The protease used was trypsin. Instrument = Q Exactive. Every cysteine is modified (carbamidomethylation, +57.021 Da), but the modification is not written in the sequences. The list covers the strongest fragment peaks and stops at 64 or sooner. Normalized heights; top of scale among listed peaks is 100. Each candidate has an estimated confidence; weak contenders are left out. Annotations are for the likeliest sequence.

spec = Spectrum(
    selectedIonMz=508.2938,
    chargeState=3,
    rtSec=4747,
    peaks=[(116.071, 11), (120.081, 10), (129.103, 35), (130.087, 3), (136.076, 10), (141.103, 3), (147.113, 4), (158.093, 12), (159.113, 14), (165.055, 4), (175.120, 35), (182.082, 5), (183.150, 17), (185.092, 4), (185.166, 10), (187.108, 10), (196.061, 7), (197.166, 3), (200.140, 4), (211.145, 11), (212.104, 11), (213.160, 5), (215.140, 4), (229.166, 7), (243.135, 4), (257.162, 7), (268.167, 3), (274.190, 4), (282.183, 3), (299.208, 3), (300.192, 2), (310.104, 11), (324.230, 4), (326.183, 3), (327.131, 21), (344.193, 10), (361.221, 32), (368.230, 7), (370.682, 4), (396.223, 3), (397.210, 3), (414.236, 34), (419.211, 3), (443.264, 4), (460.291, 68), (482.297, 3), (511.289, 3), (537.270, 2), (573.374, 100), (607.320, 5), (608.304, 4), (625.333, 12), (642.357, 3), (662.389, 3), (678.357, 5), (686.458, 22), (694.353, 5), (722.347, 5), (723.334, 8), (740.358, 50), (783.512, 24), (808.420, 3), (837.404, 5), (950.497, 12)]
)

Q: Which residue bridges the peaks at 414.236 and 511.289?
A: The interval measures 97.053 and matches proline (P), residue mass 97.053.

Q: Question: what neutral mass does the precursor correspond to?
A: It comes to 1521.860 Da, via (m/z − 1.00728) × 3.

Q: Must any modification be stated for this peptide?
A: No modifications to list.

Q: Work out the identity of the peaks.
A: y1 at 175.120 | y2 at 274.190 | y3 at 361.221 | y4 at 460.291 | y5 at 573.374 | y6 at 686.458 | y7 at 783.512 | b3 at 299.208 | b4 at 414.236 | b5 at 511.289 | b6 at 625.333 | b7 at 740.358 | b7++ at 370.682 | b8++ at 419.211 | b9 at 950.497 | y1-NH3 at 158.093 | y2-NH3 at 257.162 | y3-NH3 at 344.193 | y4-NH3 at 443.264 | b3-NH3 at 282.183 | b3-H2O++ at 141.103 | b4-H2O at 396.223 | b4-NH3 at 397.210 | b6-H2O at 607.320 | b6-NH3 at 608.304 | b7-H2O at 722.347 | b7-NH3 at 723.334 | internal VS-CO at 159.113 | internal PL-CO at 183.150 | internal LV-CO at 185.166 | internal VS at 187.108 | internal PL at 211.145 | internal PN at 212.104 | internal LV at 213.160 | internal LVS at 300.192 | internal PLL at 324.230 | internal DPN at 327.131 | internal PNDPL at 537.270

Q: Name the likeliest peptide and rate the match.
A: KLGDPNDPLLVSVR
Confidence: high

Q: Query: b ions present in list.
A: b3, b4, b5, b6, b7, b8 and b9.

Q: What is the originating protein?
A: Pyruvate, phosphate dikinase (HMPREF9195_01459, A0AA87NQM2, Treponema medium), residues 85 to 98.

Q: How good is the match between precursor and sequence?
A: The deviation from the calculated m/z of 508.2911 is +5.3 ppm.